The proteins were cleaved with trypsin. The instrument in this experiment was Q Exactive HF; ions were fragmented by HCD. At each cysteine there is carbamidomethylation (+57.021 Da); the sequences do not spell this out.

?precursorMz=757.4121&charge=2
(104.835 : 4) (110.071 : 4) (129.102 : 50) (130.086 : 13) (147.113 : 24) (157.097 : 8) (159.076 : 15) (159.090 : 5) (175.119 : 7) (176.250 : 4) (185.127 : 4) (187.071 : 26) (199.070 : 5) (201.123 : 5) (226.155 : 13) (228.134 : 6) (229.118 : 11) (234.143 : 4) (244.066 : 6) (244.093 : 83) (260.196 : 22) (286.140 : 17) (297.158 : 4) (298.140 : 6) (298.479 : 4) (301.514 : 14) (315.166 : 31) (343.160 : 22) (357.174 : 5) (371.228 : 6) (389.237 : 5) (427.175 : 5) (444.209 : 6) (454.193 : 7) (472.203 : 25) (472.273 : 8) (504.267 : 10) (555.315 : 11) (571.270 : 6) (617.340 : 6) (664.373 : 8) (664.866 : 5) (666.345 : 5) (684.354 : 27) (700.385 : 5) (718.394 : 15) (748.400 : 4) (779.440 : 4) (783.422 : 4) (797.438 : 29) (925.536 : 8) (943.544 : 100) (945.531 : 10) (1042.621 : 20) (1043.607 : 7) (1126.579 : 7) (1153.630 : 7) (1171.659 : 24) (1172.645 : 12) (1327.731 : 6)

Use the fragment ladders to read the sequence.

A neutral mass of 1512.810 Da follows from the precursor at m/z 757.4121 with charge 2+.

y ions: C-terminus first, starting mass water plus a proton (19.018):
y1 147.113: +128.095 = K
y2 260.196: +113.083 = L/I
y3 389.237: +129.041 = E
y4 504.267: +115.030 = D
y5 617.340: +113.073 = L/I
y6 718.394: +101.054 = T
y8 943.544: +225.150 = a gap, perhaps K + P
y9 1042.621: +99.077 = V
y10 1171.659: +129.038 = E
y12 1327.731: +156.072 = a gap, perhaps G + V
MH+ exceeds the last y ion by 186.09, corresponding to a gap, perhaps W, or S + V

Beginning at a proton (1.007), read the b ions from the N-terminus:
b 187.071: +186.064 = a gap, perhaps W, or A + D, or E + G
b 244.093: +57.022 = G
b 343.160: +99.067 = V
b 472.203: +129.043 = E
b 571.270: +99.067 = V

Together the steps give <gap 186.064>GVEV<gap 225.150>TLDELK, with each open stretch written as its mass. Any L could be I.

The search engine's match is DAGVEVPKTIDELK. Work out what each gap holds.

- DA: calculated 186.064, observed 186.064
- PK: calculated 225.148, observed 225.150
The whole peptide comes to 1512.804 Da, against 1512.810 measured.

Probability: 0.99
What each peak is: 147.113 -> y1 | 260.196 -> y2 | 389.237 -> y3 | 504.267 -> y4 | 617.340 -> y5 | 718.394 -> y6 | 943.544 -> y8 | 472.273 -> y8^2+ | 1042.621 -> y9 | 1171.659 -> y10 | 1327.731 -> y12 | 664.373 -> y12^2+ | 187.071 -> b2 | 244.093 -> b3 | 343.160 -> b4 | 472.203 -> b5 | 571.270 -> b6 | 684.354 -> b13^2+ | 129.102 -> y1-H2O | 130.086 -> y1-NH3 | 371.228 -> y3-H2O | 700.385 -> y6-H2O | 925.536 -> y8-H2O | 1153.630 -> y10-H2O | 454.193 -> b5-H2O | 159.076 -> a2 | 315.166 -> a4 | 444.209 -> a5 | 748.400 -> precursor-H2O^2+ | 157.097 -> internal-GV | 201.123 -> internal-VE-CO | 226.155 -> internal-PK | 228.134 -> internal-AGV | 229.118 -> internal-VE | 286.140 -> internal-GVE | 357.174 -> internal-AGVE | 555.315 -> internal-PKTID